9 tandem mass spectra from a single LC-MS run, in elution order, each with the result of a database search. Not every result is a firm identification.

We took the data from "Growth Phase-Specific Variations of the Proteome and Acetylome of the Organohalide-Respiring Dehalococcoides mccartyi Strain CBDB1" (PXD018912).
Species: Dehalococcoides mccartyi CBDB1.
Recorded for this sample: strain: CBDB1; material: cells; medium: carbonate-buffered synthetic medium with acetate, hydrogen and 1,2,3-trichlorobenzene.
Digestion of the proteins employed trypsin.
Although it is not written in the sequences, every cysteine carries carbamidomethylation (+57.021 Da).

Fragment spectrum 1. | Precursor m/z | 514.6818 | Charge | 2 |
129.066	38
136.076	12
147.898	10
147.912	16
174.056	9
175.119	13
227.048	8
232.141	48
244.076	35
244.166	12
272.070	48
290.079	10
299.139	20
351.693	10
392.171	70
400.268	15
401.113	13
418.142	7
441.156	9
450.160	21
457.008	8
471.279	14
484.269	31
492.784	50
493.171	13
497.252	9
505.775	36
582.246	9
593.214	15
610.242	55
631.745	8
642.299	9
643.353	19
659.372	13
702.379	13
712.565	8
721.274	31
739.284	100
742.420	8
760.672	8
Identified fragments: 175.12 -> y1, 232.14 -> y2, 392.17 -> y3, 610.24 -> y4, 739.28 -> y5, 450.16 -> y6++, 290.08 -> b2, 593.21 -> y4-NH3, 721.27 -> y5-H2O, 441.16 -> y6-H2O++, 272.07 -> b2-H2O, 401.11 -> b3-H2O
Suggested sequence: ECEW(diox)CGR (good, 90%)
Chemical formula: C39H57N13O16S2; Share of listed intensity explained: 49%; Bond coverage: 6 of 6; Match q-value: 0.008; Protein match: Elongation factor Tu (tuf, Q3ZXX3); Protein's organism: Dehalococcoides mccartyi; Precursor neutral mass: 1027.349 Da; Order not shown by the fragments: none

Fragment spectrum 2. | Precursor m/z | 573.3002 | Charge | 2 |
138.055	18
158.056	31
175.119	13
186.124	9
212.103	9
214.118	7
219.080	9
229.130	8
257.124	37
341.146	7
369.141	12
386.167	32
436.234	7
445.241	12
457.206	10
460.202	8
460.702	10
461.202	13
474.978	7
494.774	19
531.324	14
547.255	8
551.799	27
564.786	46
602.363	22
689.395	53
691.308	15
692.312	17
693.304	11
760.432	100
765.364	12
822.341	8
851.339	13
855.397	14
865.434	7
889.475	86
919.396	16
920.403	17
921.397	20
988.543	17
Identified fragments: 175.12 -> y1, 531.32 -> y4, 602.36 -> y5, 689.40 -> y6, 760.43 -> y7, 889.48 -> y8, 445.24 -> y8++, 988.54 -> y9, 494.77 -> y9++, 158.06 -> b1, 257.12 -> b2, 386.17 -> b3, 457.21 -> b4, 436.23 -> y8-H2O++, 369.14 -> b3-NH3, 229.13 -> a2, 564.79 -> precursor-NH3++
Suggested sequence: (carb)-NVEASAEVKR (good, 85%)
Chemical formula: C46H80N16O18; Share of listed intensity explained: 65%; Bond coverage: 7 of 9; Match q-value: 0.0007; Protein match: Acetate--CoA ligase (acs, A0A916NZ73); Protein's organism: Dehalococcoides mccartyi; Precursor neutral mass: 1144.586 Da; Order not shown by the fragments: E7-K9

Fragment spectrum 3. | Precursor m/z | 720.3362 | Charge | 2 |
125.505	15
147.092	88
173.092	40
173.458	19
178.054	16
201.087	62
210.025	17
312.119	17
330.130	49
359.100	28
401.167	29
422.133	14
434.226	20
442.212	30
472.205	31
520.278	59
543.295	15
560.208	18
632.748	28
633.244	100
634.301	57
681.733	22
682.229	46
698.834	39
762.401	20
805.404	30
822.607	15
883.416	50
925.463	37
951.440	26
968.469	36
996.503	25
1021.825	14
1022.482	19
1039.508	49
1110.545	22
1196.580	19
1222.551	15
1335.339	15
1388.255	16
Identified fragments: 434.23 -> y4, 634.30 -> y6, 805.40 -> y7, 968.47 -> y8, 1039.51 -> y9, 1110.55 -> y10, 201.09 -> b2, 330.13 -> b3, 401.17 -> b4, 472.21 -> b5, 951.44 -> y8-NH3, 1022.48 -> y9-NH3, 1222.55 -> y11-NH3, 312.12 -> b3-H2O, 173.09 -> a2
Suggested sequence: AEEAAYK(carb)AEDTAK (good, 90%)
Chemical formula: C60H94N16O25; Share of listed intensity explained: 40%; Bond coverage: 7 of 12; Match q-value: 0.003; Protein match: Methyl-accepting transducer domain-containing protein (cbdbA727, A0A916NZ72); Protein's organism: Dehalococcoides mccartyi; Precursor neutral mass: 1438.658 Da; Order not shown by the fragments: A1-E2, A8-E9, D10-K13

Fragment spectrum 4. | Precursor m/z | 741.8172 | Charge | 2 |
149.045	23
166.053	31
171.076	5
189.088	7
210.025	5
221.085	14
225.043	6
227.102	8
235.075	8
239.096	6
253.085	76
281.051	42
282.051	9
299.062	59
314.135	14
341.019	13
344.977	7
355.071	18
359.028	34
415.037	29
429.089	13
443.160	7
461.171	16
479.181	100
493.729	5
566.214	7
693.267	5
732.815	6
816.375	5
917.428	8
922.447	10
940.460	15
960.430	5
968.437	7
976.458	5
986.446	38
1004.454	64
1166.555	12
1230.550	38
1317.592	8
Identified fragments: 166.05 -> y1, 253.09 -> y2, 479.18 -> y4, 566.21 -> y5, 816.38 -> b7, 917.43 -> b8, 1004.45 -> b9, 1230.55 -> b11, 1317.59 -> b12, 189.09 -> y2-CH4SO, 235.08 -> y2-H2O, 461.17 -> y4-H2O, 986.45 -> b9-H2O, 493.73 -> b9-H2O++, 976.46 -> a9, 732.82 -> precursor-H2O++, 227.10 -> int(PE), 314.14 -> int(SPE)
Suggested sequence: TLHLM(diox)GMTSPESM(ox) (speculative, 25%) or TLHLMGM(diox)TSPESM(ox) (speculative, 15%)
Precursor neutral mass: 1481.620 Da

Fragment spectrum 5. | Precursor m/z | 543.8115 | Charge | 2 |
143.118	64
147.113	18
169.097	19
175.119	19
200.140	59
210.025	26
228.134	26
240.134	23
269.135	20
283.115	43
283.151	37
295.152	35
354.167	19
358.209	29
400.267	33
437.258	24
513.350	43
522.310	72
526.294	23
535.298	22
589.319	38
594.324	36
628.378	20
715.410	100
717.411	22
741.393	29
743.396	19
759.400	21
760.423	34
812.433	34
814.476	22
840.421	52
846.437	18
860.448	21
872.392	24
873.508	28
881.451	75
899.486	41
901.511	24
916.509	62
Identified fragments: 147.11 -> y1, 589.32 -> y5, 760.42 -> y6, 916.51 -> y8, 228.13 -> b3, 743.40 -> y6-NH3, 899.49 -> y8-NH3, 143.12 -> a2, 200.14 -> a3, 535.30 -> precursor-NH3++
Suggested sequence: GIGVK(carb)EAIEK (good, 90%)
Chemical formula: C47H83N13O16; Share of listed intensity explained: 28%; Bond coverage: 5 of 9; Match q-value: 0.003; Protein match: Probable nicotinate-nucleotide pyrophosphorylase [carboxylating] (nadC, A0A916KN84); Protein's organism: Dehalococcoides mccartyi; Precursor neutral mass: 1085.608 Da; Order not shown by the fragments: G1-I2, E6-E9

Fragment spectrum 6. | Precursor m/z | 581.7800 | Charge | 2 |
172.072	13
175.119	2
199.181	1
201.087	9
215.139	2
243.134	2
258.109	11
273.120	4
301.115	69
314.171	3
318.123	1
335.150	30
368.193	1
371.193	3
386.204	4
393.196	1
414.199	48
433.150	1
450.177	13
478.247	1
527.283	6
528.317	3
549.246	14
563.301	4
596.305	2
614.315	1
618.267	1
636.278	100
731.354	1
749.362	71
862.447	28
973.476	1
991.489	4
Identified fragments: 175.12 -> y1, 335.15 -> y2, 450.18 -> y3, 549.25 -> y4, 636.28 -> y5, 749.36 -> y6, 862.45 -> y7, 991.49 -> y8, 172.07 -> b2, 301.12 -> b3, 414.20 -> b4, 527.28 -> b5, 614.32 -> b6, 318.12 -> y2-NH3, 433.15 -> y3-NH3, 618.27 -> y5-H2O, 731.35 -> y6-H2O, 973.48 -> y8-H2O, 596.31 -> b6-H2O, 273.12 -> a3, 386.20 -> a4, 201.09 -> int(AE), 215.14 -> int(EL-CO), 243.13 -> int(EL), 314.17 -> int(AEL)
Suggested sequence: (carb)-GAELISVDCR (good, 90%)
Chemical formula: C46H79N15O18S; Share of listed intensity explained: 94%; Bond coverage: 8 of 9; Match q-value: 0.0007; Protein match: Formate dehydrogenase, major subunit (fdnG, A0A916KLL6); Protein's organism: Dehalococcoides mccartyi; Precursor neutral mass: 1161.545 Da; Order not shown by the fragments: G1-A2

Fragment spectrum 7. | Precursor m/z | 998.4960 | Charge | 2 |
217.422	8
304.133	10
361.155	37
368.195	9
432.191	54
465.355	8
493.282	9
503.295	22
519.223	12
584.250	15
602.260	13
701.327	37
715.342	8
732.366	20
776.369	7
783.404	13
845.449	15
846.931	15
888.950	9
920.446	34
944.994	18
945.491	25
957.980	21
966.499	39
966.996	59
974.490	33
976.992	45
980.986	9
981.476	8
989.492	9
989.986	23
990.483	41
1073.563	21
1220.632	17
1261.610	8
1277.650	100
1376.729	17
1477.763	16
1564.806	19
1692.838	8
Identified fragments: 503.30 -> y4, 732.37 -> y6, 845.45 -> y7, 974.49 -> y8, 1073.56 -> y9, 1220.63 -> y10, 1277.65 -> y11, 1376.73 -> y12, 1477.76 -> y13, 1564.81 -> y14, 1692.84 -> y16, 846.93 -> y16++, 920.45 -> y17++, 304.13 -> b2, 361.16 -> b3, 432.19 -> b4, 519.22 -> b5, 776.37 -> b8, 715.34 -> y6-NH3, 368.20 -> b4-CH4SO, 602.26 -> b6-H2O, 701.33 -> b7-H2O, 966.50 -> precursor-CH4SO++, 989.49 -> precursor-H2O++, 989.99 -> precursor-NH3++, 967.00 -> precursor-CH4SO++ isotope, 990.48 -> precursor-NH3++ isotope
Suggested sequence: (carb)-LM(ox)GASTVGFVEINDNNKK (good, 90%)
Chemical formula: C84H138N24O30S; Share of listed intensity explained: 78%; Bond coverage: 13 of 17; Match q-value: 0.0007; Precursor neutral mass: 1994.977 Da; Order not shown by the fragments: N13-D14, N15-K18

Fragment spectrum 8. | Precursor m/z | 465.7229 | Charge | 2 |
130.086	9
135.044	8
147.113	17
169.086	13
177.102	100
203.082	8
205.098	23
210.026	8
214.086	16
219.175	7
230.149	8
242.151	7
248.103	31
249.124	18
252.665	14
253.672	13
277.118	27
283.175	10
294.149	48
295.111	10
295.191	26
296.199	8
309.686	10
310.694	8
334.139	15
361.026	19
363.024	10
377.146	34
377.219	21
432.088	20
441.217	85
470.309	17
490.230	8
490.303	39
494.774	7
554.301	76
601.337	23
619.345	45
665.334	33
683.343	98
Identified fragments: 147.11 -> y1, 294.15 -> y2, 441.22 -> y3, 554.30 -> y4, 683.34 -> y5, 248.10 -> b2, 377.15 -> b3, 490.23 -> b4, 130.09 -> y1-NH3, 230.15 -> y2-CH4SO, 377.22 -> y3-CH4SO, 490.30 -> y4-CH4SO, 619.35 -> y5-CH4SO, 665.33 -> y5-H2O, 249.12 -> int(FE-CO), 277.12 -> int(FE), 295.11 -> int(FM(ox))
Suggested sequence: (carb)-GFEIFM(ox)K (good, 85%)
Chemical formula: C43H63N9O12S; Share of listed intensity explained: 61%; Bond coverage: 5 of 6; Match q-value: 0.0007; Protein match: Ni/Fe hydrogenase large subunit (hupL, A0A916KLL3); Protein's organism: Dehalococcoides mccartyi; Precursor neutral mass: 929.431 Da; Order not shown by the fragments: G1-F2

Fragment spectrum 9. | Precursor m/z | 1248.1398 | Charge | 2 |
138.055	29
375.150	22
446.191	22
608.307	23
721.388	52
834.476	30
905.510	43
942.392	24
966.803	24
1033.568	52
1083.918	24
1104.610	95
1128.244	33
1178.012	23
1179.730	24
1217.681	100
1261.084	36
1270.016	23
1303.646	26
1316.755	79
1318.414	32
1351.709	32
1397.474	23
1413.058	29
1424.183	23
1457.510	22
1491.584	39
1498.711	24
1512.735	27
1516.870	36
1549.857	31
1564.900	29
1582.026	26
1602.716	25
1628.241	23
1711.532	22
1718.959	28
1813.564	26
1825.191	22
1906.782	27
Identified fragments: 608.31 -> y5, 721.39 -> y6, 834.48 -> y7, 905.51 -> y8, 1033.57 -> y9, 1104.61 -> y10, 1217.68 -> y11, 1316.76 -> y12, 1516.87 -> y14, 1718.96 -> y16, 375.15 -> b4, 446.19 -> b5
Suggested sequence: TSDAAGDGTTTSIVLAQAIINEAFK via the M+1 peak (tentative, 50%) or TSDAAGDGTTTSIVLAQALINEAFK via the M+1 peak (tentative, 50%)
Precursor neutral mass: 2494.265 Da (M+1 peak)